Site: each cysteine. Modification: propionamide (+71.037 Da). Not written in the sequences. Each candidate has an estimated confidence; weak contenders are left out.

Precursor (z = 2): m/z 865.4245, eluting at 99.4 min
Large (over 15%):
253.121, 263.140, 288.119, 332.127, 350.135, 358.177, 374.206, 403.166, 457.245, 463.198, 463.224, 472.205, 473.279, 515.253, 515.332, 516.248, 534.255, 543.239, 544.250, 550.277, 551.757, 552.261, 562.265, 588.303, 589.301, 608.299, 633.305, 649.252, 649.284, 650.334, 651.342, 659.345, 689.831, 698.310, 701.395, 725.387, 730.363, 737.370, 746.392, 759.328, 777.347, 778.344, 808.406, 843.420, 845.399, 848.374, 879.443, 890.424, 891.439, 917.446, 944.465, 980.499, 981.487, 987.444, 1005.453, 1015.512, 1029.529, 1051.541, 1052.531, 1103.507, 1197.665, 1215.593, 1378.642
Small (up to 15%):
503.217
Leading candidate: DSFLADQLDPIYVAY - very high, 99%
Theoretical neutral mass: 1728.8247 Da; Error: +5.6 ppm; Share of listed intensity explained: 42%; Cleavages seen: 10 of 14; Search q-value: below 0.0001; Taxon: Homo sapiens; Order not fixed by the main ion series: D1-F3, P10-I11, A14-Y15
Peak labels: 253.121 (y2), 332.127 (b3-H2O), 350.135 (b3), 374.206 (internal-PIY), 463.224 (b4), 472.205 (internal-DQLD), 473.279 (internal-PIYV), 515.253 (y4), 516.248 (b5-H2O), 534.255 (b5), 649.284 (b6), 725.387 (y6), 759.328 (b7-H2O), 777.347 (b7), 890.424 (b8), 987.444 (b9-H2O), 1005.453 (b9), 1215.593 (b11), 1378.642 (b12)

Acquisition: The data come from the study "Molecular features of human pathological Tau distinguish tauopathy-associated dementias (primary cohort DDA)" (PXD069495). The sample was taken from Homo sapiens. Sample conditions: material: cerebral cortex; clinical group: chronic traumatic encephalopathy; extract: sarkosyl-insoluble fraction. The peptides result from digestion with trypsin. The mass spectrometer used for acquisition was timsTOF Pro.